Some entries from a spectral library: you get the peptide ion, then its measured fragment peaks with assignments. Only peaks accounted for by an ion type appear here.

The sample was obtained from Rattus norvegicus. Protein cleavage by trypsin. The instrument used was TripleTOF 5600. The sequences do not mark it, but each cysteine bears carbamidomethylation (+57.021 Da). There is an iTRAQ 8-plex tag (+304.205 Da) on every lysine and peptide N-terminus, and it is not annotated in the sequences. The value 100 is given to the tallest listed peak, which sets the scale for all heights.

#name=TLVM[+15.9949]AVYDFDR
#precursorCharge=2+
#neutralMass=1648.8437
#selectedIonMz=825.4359
# M/Z,Height,assignment
136.077,56,imm Y
175.122,100,y1+
406.255,56,b1+
437.213,73,y3+
501.326,28,b2-H2O+
590.424,28,a3+
618.413,43,b3+
885.425,35,y7+
968.443,49,y8-CH4SO+
1180.593,30,y10-CH4SO+
//
Match confidence: near certain, 99%

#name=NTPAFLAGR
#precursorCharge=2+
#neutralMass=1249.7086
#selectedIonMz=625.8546
# M/Z,Height,assignment
158.093,39,y1-NH3+
175.121,39,y1+
215.112,17,y2-NH3+
232.139,23,y2+
286.156,28,y3-NH3+
303.183,20,y3+
316.166,64,internal PAF
391.260,25,a1+
416.263,31,y4+
417.216,21,internal TPAF
419.250,100,b1+
429.249,20,internal PAFL
492.304,28,a2+
500.285,19,internal PAFLA
502.294,35,b2-H2O+
520.296,21,b2+
563.329,28,y5+
660.399,17,a4+
671.369,26,b4-NH3+
688.393,33,b4+
731.415,50,y7+
807.462,22,a5+
835.470,28,b5+
//
Match confidence: near certain, 99%

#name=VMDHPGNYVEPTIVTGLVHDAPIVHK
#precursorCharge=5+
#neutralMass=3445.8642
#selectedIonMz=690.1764
# M/Z,Height,assignment
110.071,100,imm H
136.076,20,imm Y
237.131,22,internal VH
253.093,55,internal DH
269.123,59,internal PGN
324.127,18,internal HDA
352.157,20,internal VHD
376.282,15,a1+
404.273,64,b1+
423.198,10,internal VHDA
451.313,68,y1+
535.315,21,b2+
588.384,18,y2+
609.806,15,b8++
610.855,13,y8++
650.340,98,b3+
659.345,10,b9++
687.443,13,y3+
723.843,28,b10++
759.405,19,a4+
787.420,28,b4+
813.880,12,b12-H2O++
897.576,22,y5+
1055.507,40,b7+
1218.563,24,b8+
//
Match confidence: near certain, 99%

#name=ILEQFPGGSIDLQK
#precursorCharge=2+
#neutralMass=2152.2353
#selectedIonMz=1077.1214
# M/Z,Height,assignment
212.101,20,internal PGG
390.297,32,a1+
418.291,100,b1+
531.374,26,b2+
562.354,11,y2-NH3+
660.422,23,b3+
760.485,7,a4+
788.479,32,b4+
1146.642,10,b8+
1461.785,7,b11+
//
Match confidence: near certain, 99%